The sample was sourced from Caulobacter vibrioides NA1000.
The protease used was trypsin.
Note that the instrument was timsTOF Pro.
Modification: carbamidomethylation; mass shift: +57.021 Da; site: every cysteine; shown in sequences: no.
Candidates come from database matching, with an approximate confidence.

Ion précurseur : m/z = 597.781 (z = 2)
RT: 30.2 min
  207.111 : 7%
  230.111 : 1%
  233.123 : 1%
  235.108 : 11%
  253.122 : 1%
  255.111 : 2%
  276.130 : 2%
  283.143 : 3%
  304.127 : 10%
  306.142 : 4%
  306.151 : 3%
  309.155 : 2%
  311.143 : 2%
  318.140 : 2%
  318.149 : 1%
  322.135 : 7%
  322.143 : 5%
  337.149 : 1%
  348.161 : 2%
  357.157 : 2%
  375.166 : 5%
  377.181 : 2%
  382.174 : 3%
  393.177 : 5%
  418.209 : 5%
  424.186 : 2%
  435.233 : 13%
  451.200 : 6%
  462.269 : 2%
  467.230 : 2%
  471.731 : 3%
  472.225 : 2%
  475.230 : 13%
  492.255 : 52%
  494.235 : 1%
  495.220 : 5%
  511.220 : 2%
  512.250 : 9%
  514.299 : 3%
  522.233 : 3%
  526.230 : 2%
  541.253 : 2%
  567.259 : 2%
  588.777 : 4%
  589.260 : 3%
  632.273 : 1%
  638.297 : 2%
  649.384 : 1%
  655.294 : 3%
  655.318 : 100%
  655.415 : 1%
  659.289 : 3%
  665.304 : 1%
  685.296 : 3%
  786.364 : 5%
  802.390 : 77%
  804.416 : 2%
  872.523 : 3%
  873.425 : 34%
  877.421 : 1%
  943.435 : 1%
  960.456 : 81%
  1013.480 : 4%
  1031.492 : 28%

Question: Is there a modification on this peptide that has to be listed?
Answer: Nope.

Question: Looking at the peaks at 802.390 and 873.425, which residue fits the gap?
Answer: With a residue mass of 71.037, alanine (A) matches the gap of 71.035.

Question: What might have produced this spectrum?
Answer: YASAFYGPYR
Confidence: secure

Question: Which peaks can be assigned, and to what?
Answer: 435.233 is y3 +PYR; 492.255 is y4 +G; 655.318 is y5 +Y; 802.390 is y6 +F; 873.425 is y7 +A; 960.456 is y8 +S; 1031.492 is y9 +A; 235.108 is b2 +YA; 322.143 is b3 +S; 393.177 is b4 +A; 418.209 is y3-NH3; 475.230 is y4-NH3; 638.297 is y5-NH3; 943.435 is y8-NH3; 471.731 is y8-H2O++; 1013.480 is y9-H2O; 304.127 is b3-H2O; 375.166 is b4-H2O; 522.233 is b5-H2O; 685.296 is b6-H2O; 207.111 is a2; 588.777 is prec-H2O++; 377.181 is internal-ASAF; 382.174 is internal-AFY